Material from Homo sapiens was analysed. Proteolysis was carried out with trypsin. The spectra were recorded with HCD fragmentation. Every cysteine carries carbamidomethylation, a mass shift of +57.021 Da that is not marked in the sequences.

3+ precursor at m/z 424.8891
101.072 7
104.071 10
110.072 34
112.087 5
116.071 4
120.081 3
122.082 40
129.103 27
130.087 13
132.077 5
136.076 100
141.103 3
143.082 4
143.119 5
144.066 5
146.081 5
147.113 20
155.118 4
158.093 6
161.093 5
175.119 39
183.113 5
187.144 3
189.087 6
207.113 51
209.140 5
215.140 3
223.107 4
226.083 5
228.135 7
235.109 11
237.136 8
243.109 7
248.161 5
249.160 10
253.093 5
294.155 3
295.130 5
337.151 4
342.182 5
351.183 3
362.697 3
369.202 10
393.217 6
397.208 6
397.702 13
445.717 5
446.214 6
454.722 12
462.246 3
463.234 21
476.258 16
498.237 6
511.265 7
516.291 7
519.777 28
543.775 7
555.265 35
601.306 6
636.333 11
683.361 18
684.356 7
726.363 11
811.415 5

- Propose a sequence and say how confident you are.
  AYLNQKGEGHR (prob. 99%)

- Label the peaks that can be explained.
  - imm. Y, 136.076
- a2+, 207.113
- y1+, 175.119
- y5+, 555.265
- imm. H, 110.072
- y9++, 519.777
- y8++, 463.234
- y6+, 683.361
- y7-NH3++, 397.702
- y8-NH3++, 454.722
- b2+, 235.109
- y3+, 369.202
- y9-NH3++, 511.265
- internal-NQ, 243.109
- internal-LN, 228.135
- imm. Q, 101.072
- y7-H2O++, 397.208
- y1-NH3+, 158.093
- y10++, 601.306
- y4+, 498.237
- y7+, 811.415
- y6++, 342.182
- imm. R-NH3, 112.087
- b6-NH3++, 351.183

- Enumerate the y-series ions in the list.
  y1, y3, y4, y5, y6, y7, y8, y9 and y10.